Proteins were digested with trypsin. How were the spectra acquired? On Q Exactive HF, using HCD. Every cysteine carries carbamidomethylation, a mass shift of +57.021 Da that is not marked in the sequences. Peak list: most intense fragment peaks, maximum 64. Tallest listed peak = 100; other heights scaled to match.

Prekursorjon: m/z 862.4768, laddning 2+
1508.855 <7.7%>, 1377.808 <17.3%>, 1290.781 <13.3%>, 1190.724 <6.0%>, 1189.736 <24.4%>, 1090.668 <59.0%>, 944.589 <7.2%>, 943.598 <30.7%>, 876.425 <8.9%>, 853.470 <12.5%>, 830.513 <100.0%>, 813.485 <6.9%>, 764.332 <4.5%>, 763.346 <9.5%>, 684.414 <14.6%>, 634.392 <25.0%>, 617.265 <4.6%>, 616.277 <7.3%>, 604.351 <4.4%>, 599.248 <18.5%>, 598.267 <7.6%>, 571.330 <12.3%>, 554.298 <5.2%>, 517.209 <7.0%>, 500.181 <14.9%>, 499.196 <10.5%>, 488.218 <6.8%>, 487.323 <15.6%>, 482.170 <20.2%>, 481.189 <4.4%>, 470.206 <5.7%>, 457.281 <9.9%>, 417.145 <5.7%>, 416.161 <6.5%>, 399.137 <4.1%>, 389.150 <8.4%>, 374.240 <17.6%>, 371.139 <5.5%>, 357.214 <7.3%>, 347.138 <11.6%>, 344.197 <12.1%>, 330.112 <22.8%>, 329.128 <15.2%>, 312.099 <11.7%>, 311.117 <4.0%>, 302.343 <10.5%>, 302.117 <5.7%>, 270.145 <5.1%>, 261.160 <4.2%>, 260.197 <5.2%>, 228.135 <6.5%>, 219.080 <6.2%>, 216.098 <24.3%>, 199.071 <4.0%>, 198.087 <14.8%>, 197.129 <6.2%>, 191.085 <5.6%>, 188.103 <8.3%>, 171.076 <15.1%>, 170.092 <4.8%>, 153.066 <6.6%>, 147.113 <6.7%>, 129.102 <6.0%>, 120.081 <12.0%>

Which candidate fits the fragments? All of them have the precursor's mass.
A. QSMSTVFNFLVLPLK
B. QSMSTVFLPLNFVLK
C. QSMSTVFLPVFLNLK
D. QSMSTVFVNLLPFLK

The answer is QSMSTVFLPVFLNLK, option C.

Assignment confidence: high
Matched peaks:
120.081	imm. F
129.102	y1-H2O
147.113	y1
188.103	a2
191.085	int SM-CO
197.129	int PV
198.087	b2-H2O
199.071	b2-NH3
216.098	b2
219.080	int SM
228.135	int LN
260.197	y2
261.160	int FL
329.128	b3-H2O
330.112	b3-NH3
344.197	int PVF
347.138	b3
357.214	y3-NH3
374.240	y3
416.161	b4-H2O
417.145	b4-NH3
457.281	int VFLP
487.323	y4
517.209	b5-H2O
616.277	b6-H2O
617.265	b6-NH3
634.392	y5
763.346	b7-H2O
764.332	b7-NH3
813.485	y7-NH3
830.513	y7
853.470	prec-H2O^2
876.425	b8-H2O
943.598	y8
1090.668	y9
1189.736	y10
1290.781	y11
1377.808	y12
1508.855	y13